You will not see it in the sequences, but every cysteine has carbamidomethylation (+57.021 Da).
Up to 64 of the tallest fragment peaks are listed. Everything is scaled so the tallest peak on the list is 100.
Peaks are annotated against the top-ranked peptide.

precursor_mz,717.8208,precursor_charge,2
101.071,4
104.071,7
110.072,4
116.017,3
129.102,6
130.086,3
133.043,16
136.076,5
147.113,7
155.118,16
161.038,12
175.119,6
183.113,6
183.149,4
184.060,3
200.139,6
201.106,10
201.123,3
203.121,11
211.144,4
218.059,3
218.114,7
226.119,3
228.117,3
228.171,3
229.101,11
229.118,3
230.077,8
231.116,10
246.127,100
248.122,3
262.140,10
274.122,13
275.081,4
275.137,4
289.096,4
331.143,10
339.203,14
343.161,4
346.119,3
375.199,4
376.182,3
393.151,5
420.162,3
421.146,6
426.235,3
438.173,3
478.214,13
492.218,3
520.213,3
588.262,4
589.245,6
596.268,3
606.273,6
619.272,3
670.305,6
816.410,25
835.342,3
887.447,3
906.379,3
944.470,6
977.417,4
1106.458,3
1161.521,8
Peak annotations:
147.11	y1
262.14	y2
478.21	y4
606.27	y5
816.41	y7
887.45	y8
944.47	y9
1161.52	y11
274.12	b2
331.14	b3
129.10	y1-H2O
130.09	y1-NH3
588.26	y5-H2O
589.25	y5-NH3
133.04	a1
246.13	a2
183.15	internal-PL-CO
211.14	internal-PL
218.06	internal-GC
226.12	internal-GAP
275.08	internal-GCG
289.10	internal-CGA
339.20	internal-PLQ
346.12	internal-GCGA
426.24	internal-PLQS
670.31	internal-PLQSED
101.07	immonium Q
Peptide: CIGCGAPLQSEDK
Conf.: 0.99
Modifications: only the fixed ones
Calculated mass: 1433.6279 Da
Mass error: -0.6 ppm
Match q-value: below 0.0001
Neutral mass: 1433.627 Da
Residues whose order the peaks leave open: C1-I2, P7-L8, S10-E11

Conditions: Taxon: Staphylococcus aureus. Proteins were subjected to digestion with trypsin. Instrument = Q Exactive HF.